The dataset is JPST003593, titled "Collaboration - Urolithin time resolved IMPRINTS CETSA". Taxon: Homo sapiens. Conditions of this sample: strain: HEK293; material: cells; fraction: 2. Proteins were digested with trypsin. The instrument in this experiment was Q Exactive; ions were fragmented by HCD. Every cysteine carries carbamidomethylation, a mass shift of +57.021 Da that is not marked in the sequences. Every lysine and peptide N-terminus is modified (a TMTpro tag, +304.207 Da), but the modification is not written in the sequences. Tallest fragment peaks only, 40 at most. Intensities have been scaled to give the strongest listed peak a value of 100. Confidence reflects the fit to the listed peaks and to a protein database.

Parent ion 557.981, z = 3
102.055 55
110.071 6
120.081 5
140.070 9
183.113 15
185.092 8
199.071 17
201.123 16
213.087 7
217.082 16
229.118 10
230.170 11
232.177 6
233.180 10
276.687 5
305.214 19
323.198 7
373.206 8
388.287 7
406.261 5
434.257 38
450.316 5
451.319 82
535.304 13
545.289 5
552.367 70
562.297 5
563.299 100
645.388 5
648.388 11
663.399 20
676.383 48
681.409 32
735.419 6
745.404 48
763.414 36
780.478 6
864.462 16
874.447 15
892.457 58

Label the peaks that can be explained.
451.319 [y1]; 552.367 [y2]; 276.687 [y2++]; 681.409 [y3]; 780.478 [y4]; 434.257 [b1]; 563.299 [b2]; 676.383 [b3]; 763.414 [b4]; 892.457 [b5]; 663.399 [y3-H2O]; 545.289 [b2-H2O]; 745.404 [b4-H2O]; 874.447 [b5-H2O]; 406.261 [a1]; 535.304 [a2]; 648.388 [a3]; 735.419 [a4]; 864.462 [a5]; 183.113 [int. LS-H2O]; 199.071 [int. SE-H2O]; 201.123 [int. LS]; 217.082 [int. SE]; 229.118 [int. EV]; 102.055 [imm(E)]; 305.214 [intact tag]

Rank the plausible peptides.
1. EELSEVETK (0.99)

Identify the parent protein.
Early endosome antigen 1 (EEA1, Q15075), residues 379 to 387.